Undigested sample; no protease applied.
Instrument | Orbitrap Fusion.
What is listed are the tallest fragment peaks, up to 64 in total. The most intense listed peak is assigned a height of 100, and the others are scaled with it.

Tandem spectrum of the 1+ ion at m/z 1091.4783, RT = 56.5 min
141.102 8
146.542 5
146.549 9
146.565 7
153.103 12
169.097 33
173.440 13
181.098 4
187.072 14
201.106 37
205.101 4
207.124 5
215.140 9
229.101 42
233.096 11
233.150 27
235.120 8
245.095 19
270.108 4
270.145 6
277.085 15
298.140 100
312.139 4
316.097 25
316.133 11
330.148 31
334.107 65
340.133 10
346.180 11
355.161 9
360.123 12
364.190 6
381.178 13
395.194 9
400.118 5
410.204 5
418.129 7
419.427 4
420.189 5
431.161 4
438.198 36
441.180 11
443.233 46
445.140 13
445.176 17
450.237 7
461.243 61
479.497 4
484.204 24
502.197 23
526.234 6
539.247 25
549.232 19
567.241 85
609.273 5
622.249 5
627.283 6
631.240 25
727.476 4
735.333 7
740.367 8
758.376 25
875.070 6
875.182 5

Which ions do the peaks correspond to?
ion	m/z
y2	233.150
y3	364.190
y4	461.243
y7	758.376
b2	187.072
b3	334.107
b4	431.161
b5	502.197
b6	631.240
y2-18	215.140
y3-18	346.180
y4-18	443.233
y7-18	740.367
b3-64	270.108
b5-64	438.198
b6-64	567.241
internal PAE	298.140
internal PMT-18	312.139
internal M(+15.99)PA	316.133
internal PMT	330.148
internal PAEP	395.194
internal EM(+15.99)PA	445.176
internal PAEPM	526.234
internal PAEPMT	627.283

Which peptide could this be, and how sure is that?
* GEM(+15.99)PAEPMTI (0.99)

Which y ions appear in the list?
y2, y3, y4 and y7.